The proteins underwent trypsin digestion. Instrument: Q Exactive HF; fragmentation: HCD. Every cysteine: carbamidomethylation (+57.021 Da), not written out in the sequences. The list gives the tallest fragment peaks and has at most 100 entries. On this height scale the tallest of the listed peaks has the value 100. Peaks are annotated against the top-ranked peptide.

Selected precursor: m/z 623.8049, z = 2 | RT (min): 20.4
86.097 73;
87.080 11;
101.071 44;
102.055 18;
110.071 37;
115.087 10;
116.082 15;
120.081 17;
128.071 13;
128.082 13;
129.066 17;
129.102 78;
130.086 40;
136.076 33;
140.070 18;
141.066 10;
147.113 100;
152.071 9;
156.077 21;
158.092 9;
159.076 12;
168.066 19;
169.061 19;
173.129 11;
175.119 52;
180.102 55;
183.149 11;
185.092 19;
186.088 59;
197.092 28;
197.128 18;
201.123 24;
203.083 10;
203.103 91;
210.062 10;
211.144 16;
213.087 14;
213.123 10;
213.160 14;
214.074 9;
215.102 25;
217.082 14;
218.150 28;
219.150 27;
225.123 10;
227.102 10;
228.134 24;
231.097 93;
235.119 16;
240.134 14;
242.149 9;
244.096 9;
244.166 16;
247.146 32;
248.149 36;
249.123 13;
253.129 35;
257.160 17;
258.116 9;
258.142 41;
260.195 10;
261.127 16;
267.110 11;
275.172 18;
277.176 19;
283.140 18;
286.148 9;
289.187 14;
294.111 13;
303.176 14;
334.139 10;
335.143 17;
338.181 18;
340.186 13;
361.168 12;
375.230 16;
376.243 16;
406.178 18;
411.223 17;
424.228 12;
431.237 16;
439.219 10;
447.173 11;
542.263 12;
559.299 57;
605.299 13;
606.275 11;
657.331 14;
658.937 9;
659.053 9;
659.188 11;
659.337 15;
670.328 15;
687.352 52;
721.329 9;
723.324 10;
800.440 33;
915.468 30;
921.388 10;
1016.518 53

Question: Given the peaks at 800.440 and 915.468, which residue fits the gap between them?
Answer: That is a gap of 115.028, so it matches aspartate (D) (residue mass 115.027).

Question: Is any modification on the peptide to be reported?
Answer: The answer is no.

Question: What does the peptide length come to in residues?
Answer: Residues: 10.

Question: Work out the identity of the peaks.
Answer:
| m/z | ion |
|---|---|
| 175.119 | y(1) +R |
| 303.176 | y(2) +Q |
| 431.237 | y(3) +Q |
| 559.299 | y(4) +Q |
| 687.352 | y(5) +Q |
| 800.440 | y(6) +L |
| 915.468 | y(7) +D |
| 1016.518 | y(8) +T |
| 231.097 | b(2) +TE |
| 447.173 | b(4) +TD |
| 158.092 | y(1)-NH3 |
| 286.148 | y(2)-NH3 |
| 542.263 | y(4)-NH3 |
| 670.328 | y(5)-NH3 |
| 213.087 | b(2)-H2O |
| 203.103 | a(2) |
| 86.097 | L/I immonium |
| 101.071 | Q immonium |
| 102.055 | E immonium |

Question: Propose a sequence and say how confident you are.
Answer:
1. TETDLQQQQR: 0.99

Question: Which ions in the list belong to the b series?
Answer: b2 and b4.